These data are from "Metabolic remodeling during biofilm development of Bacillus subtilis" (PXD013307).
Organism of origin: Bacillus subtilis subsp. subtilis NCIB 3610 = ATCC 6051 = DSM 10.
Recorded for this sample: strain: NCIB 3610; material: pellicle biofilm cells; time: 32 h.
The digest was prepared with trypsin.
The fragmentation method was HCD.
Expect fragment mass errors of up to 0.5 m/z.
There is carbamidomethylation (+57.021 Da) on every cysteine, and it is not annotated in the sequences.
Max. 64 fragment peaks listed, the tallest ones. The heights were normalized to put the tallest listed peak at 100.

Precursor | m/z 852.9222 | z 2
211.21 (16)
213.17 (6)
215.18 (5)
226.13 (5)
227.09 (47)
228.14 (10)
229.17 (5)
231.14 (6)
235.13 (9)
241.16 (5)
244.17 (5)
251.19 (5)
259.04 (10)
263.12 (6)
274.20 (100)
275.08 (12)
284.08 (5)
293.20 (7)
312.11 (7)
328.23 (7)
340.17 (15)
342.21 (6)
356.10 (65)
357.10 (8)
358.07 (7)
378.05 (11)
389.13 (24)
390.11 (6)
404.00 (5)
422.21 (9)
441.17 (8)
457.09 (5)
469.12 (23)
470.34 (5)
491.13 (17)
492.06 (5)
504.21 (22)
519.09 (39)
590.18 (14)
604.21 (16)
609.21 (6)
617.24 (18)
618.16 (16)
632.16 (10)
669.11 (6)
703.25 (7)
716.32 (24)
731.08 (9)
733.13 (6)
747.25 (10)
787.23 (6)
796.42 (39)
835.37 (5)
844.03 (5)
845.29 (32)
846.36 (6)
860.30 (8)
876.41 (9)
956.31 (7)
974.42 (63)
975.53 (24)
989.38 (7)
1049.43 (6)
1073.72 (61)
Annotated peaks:
mz,ion
211.21,b2
274.20,y2
312.11,a3
340.17,b3
389.13,y3
390.11,y3 13C
441.17,a4
469.12,b4
504.21,y4
604.21,a5
617.24,y5
632.16,b5
703.25,a6
716.32,y6
796.42,y13++
844.03,parent-H2O++
845.29,y7
846.36,y7 13C
860.30,b7
974.42,y8
975.53,y8 13C
989.38,b8
1073.72,y9
Potential peptides:
1. IPEEYVEEVIDDVR | 99%
Calculated monoisotopic mass: 1703.8254 Da | Backbone bonds with an ion: 12 of 13 | Protein match: Uncharacterized protein (zpdR, S5DTQ0) | Observed mass: 1703.830 Da